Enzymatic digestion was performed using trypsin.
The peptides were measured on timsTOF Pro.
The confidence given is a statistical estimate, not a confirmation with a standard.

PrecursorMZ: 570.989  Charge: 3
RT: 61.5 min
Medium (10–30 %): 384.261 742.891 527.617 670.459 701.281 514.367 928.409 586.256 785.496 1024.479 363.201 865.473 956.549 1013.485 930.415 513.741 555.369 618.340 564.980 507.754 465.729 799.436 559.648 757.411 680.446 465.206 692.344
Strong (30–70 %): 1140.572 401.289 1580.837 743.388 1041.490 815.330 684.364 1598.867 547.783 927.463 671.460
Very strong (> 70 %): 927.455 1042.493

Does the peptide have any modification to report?
Modifications to report: none.

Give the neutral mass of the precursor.
1709.945 Da, the result of (m/z minus 1.00728) times 3.

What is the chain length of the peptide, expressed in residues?
It has 16 residues.

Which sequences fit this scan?
ILDRGEAGDNVGLLLR (confident)

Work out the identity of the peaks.
y3-17 = 384.261, y3 = 401.289, y4 = 514.367, p-18^3 = 564.980, y6 = 670.459, b6 = 684.364, y14^2 = 742.891, y15^2 = 799.436, b9 = 927.455, y9 = 956.549, b10-17 = 1024.479, b10 = 1041.490, b10 iso1 = 1042.493, b11 = 1140.572, y15-17 = 1580.837

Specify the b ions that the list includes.
b6, b9, b10 and b11.